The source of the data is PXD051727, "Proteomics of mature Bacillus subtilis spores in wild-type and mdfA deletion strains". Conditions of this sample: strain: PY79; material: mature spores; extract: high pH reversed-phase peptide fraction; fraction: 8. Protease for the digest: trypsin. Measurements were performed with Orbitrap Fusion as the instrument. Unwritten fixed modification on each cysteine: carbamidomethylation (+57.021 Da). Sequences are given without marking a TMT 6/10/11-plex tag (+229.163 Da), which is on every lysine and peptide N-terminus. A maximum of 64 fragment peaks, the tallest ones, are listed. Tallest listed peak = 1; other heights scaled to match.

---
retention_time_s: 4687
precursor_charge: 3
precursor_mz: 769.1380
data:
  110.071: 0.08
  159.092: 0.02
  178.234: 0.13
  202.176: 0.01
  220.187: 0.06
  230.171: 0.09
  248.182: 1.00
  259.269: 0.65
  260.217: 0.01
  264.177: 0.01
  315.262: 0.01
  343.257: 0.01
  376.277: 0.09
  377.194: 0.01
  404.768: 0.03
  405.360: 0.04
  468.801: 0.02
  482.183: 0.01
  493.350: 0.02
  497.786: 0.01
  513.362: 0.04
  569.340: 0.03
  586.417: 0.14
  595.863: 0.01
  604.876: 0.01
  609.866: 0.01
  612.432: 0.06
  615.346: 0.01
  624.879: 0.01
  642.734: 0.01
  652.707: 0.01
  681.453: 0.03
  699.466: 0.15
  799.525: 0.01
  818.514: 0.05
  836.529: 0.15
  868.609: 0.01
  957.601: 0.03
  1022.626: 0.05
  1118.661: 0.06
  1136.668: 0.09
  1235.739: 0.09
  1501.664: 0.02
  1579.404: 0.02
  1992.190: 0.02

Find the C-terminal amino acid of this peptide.
The residue is lysine (K).

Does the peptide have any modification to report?
No, there is none to report.

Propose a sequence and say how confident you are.
1. IVAVSHVSNVLGTVNPIK, almost certain, 99%

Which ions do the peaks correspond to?
imm. H (110.071) | cleaved tag (230.171) | a1 (315.262) | b1 (343.257) | y1 (376.277) | b3 (513.362) | y3 (586.417) | b4 (612.432) | b5-H2O (681.453) | b5 (699.466) | y5 (799.525) | b6-H2O (818.514) | b6 (836.529) | y7 (957.601) | b8 (1022.626) | b9-H2O (1118.661) | b9 (1136.668) | b10 (1235.739)

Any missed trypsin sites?
The peptide contains none.